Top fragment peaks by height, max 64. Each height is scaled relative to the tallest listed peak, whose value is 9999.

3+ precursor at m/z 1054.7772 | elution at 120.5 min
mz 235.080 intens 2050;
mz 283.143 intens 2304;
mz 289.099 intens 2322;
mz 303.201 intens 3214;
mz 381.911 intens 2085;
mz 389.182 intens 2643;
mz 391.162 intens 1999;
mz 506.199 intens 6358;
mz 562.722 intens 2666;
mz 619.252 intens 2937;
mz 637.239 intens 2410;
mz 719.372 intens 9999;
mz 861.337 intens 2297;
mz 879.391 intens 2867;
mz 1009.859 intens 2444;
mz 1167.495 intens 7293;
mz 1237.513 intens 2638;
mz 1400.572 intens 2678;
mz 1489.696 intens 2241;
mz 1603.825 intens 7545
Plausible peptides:
* C[+57.0215]FNGGTC[+57.0215]QQALYFSDFVC[+57.0215]QC[+57.0215]PDGFVGK, 90%
Calculated mass: 3161.3140 Da
Precursor mass error: -1.3 ppm
Intensity explained: 47%
Bonds covered: 7 of 26
Source protein: Tissue-type plasminogen activator (Plat, P19637)
Organism: Rattus norvegicus
Neutral mass: 3161.310 Da
Identified fragments: internal-C[+57.0215]Q at 289.10, y3+ at 303.20, b6+ at 637.24, y7+ at 719.37, y8+ at 879.39, y10+ at 1167.50, b11+ at 1237.51, b12+ at 1400.57

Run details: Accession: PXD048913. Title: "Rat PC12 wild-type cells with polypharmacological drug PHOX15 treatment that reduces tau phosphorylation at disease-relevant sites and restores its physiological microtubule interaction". The material is from Rattus norvegicus. The study tests whether the 2-phenyloxazole compound PHOX15, which inhibits tau aggregation and the tau kinases GSK3β and Cdk5, changes protein levels and phosphorylation in neuronal cells. Neuronally differentiated rat PC12 cells were treated with PHOX15 or DMSO carrier and analysed by label-free proteomics and TiO2-enriched phosphoproteomics. Proteolytic enzyme: trypsin. Data were collected on Q Exactive.